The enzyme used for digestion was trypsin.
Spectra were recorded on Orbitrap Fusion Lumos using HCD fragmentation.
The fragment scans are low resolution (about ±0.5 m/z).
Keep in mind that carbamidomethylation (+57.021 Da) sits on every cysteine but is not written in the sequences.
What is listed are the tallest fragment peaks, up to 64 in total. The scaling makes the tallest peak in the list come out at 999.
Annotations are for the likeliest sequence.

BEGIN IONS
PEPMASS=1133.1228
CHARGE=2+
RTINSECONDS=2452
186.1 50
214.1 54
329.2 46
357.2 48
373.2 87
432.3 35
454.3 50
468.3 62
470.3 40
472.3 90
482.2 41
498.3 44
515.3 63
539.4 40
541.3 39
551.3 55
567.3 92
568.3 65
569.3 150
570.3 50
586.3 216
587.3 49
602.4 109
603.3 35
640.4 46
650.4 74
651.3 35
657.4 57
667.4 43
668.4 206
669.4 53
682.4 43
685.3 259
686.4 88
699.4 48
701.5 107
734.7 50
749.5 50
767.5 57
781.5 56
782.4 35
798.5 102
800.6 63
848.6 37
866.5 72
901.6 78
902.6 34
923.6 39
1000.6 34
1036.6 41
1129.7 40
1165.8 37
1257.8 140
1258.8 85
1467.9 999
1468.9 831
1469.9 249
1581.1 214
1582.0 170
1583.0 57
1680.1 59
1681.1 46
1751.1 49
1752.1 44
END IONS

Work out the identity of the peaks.
m/z 432.3: y4
m/z 602.4: y6 +GI
m/z 701.5: y7 +V
m/z 800.6: y8 +V
m/z 901.6: y9 +T
m/z 1000.6: y10 +V
m/z 1129.7: y11 +E
m/z 1257.8: y13 +GA
m/z 1467.9: y15 +PI
m/z 734.7: y15(2+)
m/z 1581.1: y16 +I
m/z 1680.1: y17 +V
m/z 1751.1: y18 +A
m/z 214.1: b2 +NV
m/z 329.2: b3 +D
m/z 515.3: b5 +GE
m/z 586.3: b6 +A
m/z 685.3: b7 +V
m/z 798.5: b8 +I
m/z 498.3: b5-NH3
m/z 569.3: b6-NH3
m/z 667.4: b7-H2O
m/z 668.4: b7-NH3
m/z 781.5: b8-NH3
m/z 186.1: a2
m/z 657.4: a7
m/z 570.3: b6-NH3 M+1
m/z 587.3: b6 M+1
m/z 603.3: y6 M+1
m/z 669.4: b7-NH3 M+1
m/z 686.4: b7 M+1
m/z 782.4: b8-NH3 M+1
m/z 902.6: y9 M+1
m/z 1258.8: y13 M+1
m/z 1468.9: y15 M+1
m/z 1582.0: y16 M+1
m/z 1681.1: y17 M+1
m/z 1752.1: y18 M+1

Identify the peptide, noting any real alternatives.
NVDGEAVIPIGAEVTVVGIEGVK (confident)

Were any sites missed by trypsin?
No missed cleavages.

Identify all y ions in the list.
y4, y6, y7, y8, y9, y10, y11, y13, y15, y16, y17 and y18.

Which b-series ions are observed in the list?
b2, b3, b5, b6, b7 and b8.

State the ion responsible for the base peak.
The peak at m/z 1467.9 comes from y15, that is, the last 15 residues (PIGAEVTVVGIEGVK), charge 1+.